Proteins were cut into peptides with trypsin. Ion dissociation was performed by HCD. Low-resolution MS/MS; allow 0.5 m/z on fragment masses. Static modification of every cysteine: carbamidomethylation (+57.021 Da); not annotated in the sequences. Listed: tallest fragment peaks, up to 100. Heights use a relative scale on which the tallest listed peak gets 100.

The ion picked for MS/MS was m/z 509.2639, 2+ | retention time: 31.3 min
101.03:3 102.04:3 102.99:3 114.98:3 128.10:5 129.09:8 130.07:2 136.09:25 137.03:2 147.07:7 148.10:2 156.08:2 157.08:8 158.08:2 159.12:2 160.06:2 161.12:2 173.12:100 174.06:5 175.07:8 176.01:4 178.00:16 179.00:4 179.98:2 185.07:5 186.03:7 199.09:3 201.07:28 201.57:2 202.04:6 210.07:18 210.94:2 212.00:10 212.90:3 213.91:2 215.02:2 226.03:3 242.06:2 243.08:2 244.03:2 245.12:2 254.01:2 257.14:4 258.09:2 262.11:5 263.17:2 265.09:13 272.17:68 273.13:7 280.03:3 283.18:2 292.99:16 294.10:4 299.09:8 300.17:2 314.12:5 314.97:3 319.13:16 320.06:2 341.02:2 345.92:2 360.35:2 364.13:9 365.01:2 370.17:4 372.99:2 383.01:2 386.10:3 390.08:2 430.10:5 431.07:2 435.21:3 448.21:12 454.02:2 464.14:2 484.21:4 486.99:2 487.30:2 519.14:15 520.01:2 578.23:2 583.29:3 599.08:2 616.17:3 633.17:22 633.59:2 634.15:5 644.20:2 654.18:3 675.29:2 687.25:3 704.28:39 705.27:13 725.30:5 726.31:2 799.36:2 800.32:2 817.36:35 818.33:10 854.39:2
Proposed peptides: {"SLLANAEGDK": "99%"}
Elemental formula: C42H72N12O17
Share of listed intensity explained: 45%
Bond coverage: 8 of 9
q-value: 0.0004
Assignments: y(1)-H2O = 129.09; y(1) = 147.07; a(2) = 173.12; b(2) = 201.07; y(2) = 262.11; b(3) = 314.12; y(3) = 319.13; y(4) = 448.21; y(5) = 519.14; y(5) M+1 = 520.01; y(6) = 633.17; y(7)-NH3 = 687.25; y(7) = 704.28; y(7) M+1 = 705.27; y(8)-NH3 = 800.32; y(8) = 817.36; y(8) M+1 = 818.33